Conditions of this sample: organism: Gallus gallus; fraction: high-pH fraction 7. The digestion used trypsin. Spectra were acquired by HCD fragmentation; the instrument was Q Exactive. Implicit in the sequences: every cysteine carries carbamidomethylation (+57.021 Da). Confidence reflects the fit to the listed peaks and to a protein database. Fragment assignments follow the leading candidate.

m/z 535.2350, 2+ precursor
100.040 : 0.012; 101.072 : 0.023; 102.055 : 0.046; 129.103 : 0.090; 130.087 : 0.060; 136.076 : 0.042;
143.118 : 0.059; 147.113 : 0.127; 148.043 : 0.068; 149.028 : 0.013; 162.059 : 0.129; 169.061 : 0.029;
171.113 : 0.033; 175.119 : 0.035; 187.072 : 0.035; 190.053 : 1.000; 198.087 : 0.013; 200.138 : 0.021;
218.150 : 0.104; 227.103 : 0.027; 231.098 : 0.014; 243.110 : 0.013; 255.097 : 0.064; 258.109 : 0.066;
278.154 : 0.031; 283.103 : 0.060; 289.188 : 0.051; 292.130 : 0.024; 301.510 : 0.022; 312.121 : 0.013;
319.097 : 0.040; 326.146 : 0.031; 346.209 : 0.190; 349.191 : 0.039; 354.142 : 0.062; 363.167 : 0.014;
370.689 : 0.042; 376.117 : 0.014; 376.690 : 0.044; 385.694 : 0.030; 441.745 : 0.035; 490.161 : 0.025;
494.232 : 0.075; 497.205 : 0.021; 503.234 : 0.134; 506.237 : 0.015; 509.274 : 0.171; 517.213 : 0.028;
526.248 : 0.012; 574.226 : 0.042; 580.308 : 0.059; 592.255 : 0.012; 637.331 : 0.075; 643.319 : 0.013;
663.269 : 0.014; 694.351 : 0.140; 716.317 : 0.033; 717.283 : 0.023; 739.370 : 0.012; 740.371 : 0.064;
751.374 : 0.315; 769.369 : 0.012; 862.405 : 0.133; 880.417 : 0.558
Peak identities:
* 190.053 = b1
* 880.417 = y10
* 751.374 = y9
* 346.209 = y4
* 509.274 = y5
* 694.351 = y8
* 503.234 = parent-CH4SO++
* 862.405 = y10-H2O
* 162.059 = a1
* 147.113 = y1
* 218.150 = y2
* 129.103 = y1-H2O
* 637.331 = y7
* 255.097 = b2-CH4SO
* 130.087 = y1-NH3
* 580.308 = y6
* 289.188 = y3
* 102.055 = imm E
* 136.076 = imm Y
* 319.097 = b2
* 187.072 = int EG
* 169.061 = int EG-H2O
* 490.161 = b5
* 292.130 = int GAY
* 717.283 = b8-CH4SO
* 200.138 = y2-H2O
* 363.167 = int AYGA
* 376.117 = b3
* 243.110 = int GGGA
* 312.121 = b3-CH4SO
First choice: (+42.01)-M(+15.99)EGGGAYGAAK [firm]
Modifications: acetylation on the N-terminus and oxidation on M1; Precursor mass error: +0.8 ppm; Explained intensity: 77%; Bonds covered: 10 of 10; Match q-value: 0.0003; From protein: Synaptogyrin 2 (SYNGR2, A0A8V1AN87); Residues: 1-11; Protein's organism: Gallus gallus; Neutral mass: 1068.455 Da